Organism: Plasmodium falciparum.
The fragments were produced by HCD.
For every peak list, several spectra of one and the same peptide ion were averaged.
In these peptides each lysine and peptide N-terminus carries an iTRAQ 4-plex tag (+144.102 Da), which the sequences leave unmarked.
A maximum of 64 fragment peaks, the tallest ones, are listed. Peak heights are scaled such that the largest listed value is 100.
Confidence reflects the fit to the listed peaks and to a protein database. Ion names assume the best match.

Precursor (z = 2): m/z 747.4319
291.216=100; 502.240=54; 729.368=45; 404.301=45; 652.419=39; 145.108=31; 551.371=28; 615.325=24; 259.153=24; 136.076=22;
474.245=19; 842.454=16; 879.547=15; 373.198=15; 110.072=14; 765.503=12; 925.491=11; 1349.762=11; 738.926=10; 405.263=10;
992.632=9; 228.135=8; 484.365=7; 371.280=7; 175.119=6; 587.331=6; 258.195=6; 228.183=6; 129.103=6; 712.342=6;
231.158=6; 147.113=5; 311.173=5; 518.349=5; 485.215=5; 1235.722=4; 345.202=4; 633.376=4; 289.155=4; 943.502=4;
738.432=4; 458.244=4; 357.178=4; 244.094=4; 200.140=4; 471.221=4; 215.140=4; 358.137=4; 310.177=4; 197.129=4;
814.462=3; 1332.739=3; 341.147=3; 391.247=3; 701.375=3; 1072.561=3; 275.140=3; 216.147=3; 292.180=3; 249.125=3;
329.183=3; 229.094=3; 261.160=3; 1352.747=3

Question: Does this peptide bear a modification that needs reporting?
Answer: None to report.

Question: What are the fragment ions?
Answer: [(291.22, "y1 +K"), (404.30, "y2 +I"), (551.37, "y3 +F"), (652.42, "y4 +T"), (765.50, "y5 +I"), (879.55, "y6 +N"), (992.63, "y7 +L"), (1235.72, "y9 +NE"), (259.15, "b1 +N"), (373.20, "b2 +N"), (502.24, "b3 +E"), (615.33, "b4 +L"), (729.37, "b5 +N"), (842.45, "b6 +I"), (943.50, "b7 +T"), (485.22, "b3-NH3"), (712.34, "b5-NH3"), (925.49, "b7-H2O"), (1072.56, "b8-H2O"), (231.16, "a1"), (345.20, "a2"), (474.25, "a3"), (587.33, "a4"), (701.38, "a5"), (814.46, "a6"), (738.43, "p-H2O++"), (738.93, "p-NH3++"), (197.13, "IT-H2O internal"), (200.14, "LN-CO internal"), (215.14, "IT internal"), (228.14, "LN internal"), (244.09, "NE internal"), (249.13, "TF internal"), (261.16, "FI internal"), (311.17, "NIT-H2O internal"), (329.18, "NIT internal"), (357.18, "NEL internal"), (471.22, "NELN internal"), (145.11, "intact tag")]

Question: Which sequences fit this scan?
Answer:
  NNELNITFIK | high

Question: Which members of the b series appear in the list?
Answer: b1, b2, b3, b4, b5, b6 and b7.

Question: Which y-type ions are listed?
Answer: y1, y2, y3, y4, y5, y6, y7 and y9.

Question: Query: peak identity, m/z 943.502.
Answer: At m/z 943.502: b7, corresponding to the first 7 residues (NNELNIT), charge 1+.